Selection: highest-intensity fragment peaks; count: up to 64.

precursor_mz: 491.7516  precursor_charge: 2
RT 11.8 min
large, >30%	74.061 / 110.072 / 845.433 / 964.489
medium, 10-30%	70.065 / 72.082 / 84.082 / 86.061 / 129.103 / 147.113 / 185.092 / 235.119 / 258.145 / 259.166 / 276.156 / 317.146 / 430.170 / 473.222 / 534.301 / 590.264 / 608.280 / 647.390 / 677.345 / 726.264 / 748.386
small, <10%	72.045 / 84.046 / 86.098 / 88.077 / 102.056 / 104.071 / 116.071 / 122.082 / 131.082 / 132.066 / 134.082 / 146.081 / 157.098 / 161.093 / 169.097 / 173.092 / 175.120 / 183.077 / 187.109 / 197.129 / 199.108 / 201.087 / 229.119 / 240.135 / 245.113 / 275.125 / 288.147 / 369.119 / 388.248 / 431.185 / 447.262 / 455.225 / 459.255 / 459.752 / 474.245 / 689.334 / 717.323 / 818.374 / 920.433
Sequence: HPASNTVEK (99%)
Modifications: none; Chemical formula: C41H67N13O15; Mass error: +0.7 ppm; Matched intensity: 56%; Protein: General transcription factor 3C polypeptide 1 (GTF3C1, Q12789); Observed mass: 981.489 Da; Order taken from the database: S4-T6
Fragment assignments: 147.113 y(1), 276.156 y(2), 677.345 y(6), 748.386 y(7), 845.433 y(8), 235.119 b(2), 608.280 b(6), 129.103 y(1)-H2O, 258.145 y(2)-H2O, 288.147 b(3)-H2O, 245.113 b(5)-H2O++, 590.264 b(6)-H2O, 689.334 b(7)-H2O, 818.374 b(8)-H2O, 169.097 int. PA, 229.119 int. VE, 70.065 Imm-P, 72.082 Imm-V, 74.061 Imm-T, 84.046 Imm-E-H2O, 84.082 Imm-K-NH3, 102.056 Imm-E, 110.072 Imm-H

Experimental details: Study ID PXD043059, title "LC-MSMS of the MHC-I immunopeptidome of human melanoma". Species of origin: Homo sapiens. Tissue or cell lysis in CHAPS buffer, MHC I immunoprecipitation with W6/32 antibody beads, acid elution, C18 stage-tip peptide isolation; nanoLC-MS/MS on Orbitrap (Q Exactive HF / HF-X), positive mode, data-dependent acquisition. The sample: extract: MHC class I immunoprecipitated peptides. No protease step here; the peptides were measured undigested.